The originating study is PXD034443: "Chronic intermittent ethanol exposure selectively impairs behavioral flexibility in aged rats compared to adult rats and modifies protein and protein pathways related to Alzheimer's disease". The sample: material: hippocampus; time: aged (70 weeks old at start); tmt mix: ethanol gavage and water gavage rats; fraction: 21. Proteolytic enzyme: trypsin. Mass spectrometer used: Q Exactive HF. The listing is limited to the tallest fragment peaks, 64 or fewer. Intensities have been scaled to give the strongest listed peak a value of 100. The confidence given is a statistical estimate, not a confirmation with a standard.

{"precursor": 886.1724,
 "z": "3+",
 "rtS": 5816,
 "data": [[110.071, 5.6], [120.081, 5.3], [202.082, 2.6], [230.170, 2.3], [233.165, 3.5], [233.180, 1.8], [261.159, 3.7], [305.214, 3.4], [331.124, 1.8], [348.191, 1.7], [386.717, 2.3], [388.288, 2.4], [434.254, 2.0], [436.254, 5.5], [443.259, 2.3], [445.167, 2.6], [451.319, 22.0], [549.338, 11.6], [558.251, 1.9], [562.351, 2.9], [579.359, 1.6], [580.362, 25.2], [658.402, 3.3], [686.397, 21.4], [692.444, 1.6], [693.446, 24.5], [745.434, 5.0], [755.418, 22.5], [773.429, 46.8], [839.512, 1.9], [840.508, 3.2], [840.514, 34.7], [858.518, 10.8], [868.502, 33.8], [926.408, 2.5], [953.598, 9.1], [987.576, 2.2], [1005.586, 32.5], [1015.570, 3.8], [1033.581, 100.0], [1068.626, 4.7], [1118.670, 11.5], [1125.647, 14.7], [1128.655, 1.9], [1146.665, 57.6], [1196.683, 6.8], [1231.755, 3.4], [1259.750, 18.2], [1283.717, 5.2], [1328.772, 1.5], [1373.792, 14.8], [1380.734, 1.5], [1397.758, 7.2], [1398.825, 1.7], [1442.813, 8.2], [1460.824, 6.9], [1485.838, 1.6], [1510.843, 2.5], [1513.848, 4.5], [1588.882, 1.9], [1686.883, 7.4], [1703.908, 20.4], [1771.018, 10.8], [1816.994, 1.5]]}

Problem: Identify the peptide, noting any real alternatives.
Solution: (tmtpro)-MIHSLFLINSAGDIFLEK(tmtpro)
P(correct): 99%
Runners-up: none in contention

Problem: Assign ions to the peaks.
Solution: {"1033.581": "b6", "1146.665": "b7", "773.429": "b4", "840.514": "y4", "868.502": "b5-H2O", "1005.586": "a6", "580.362": "y2", "693.446": "y3", "755.418": "b4-H2O", "451.319": "y1", "686.397": "b3", "1703.908": "b13", "1259.750": "b8", "1373.792": "b9", "1125.647": "y7", "549.338": "b2", "1118.670": "a7", "953.598": "y5", "1442.813": "b10-H2O", "1686.883": "b13-NH3", "1397.758": "y10", "1460.824": "b10", "1196.683": "y8", "110.071": "H immonium", "436.254": "b1", "120.081": "F immonium", "1283.717": "y9", "745.434": "a4", "1068.626": "y6", "1513.848": "b11-H2O", "1015.570": "b6-H2O", "261.159": "int. LF", "233.165": "int. LF-CO", "1231.755": "a8", "305.214": "whole tag", "658.402": "a3", "562.351": "y2-H2O", "202.082": "int. NS", "1510.843": "y11", "1128.655": "b7-H2O", "1588.882": "b12", "331.124": "int. SAGD", "348.191": "int. SLF", "1816.994": "b14", "1380.734": "y10-NH3"}

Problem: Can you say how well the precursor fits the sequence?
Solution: theoretical_mz=886.1725; error=-0.1 ppm.

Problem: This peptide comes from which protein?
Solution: AP-3 complex subunit mu-2 (Ap3m2, P53678), residues 1 to 18.

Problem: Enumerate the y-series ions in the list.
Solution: y1, y2, y3, y4, y5, y6, y7, y8, y9, y10 and y11.

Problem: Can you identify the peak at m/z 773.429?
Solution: m/z 773.429 corresponds to b4, i.e. the first 4 residues (MIHS), charge 1+.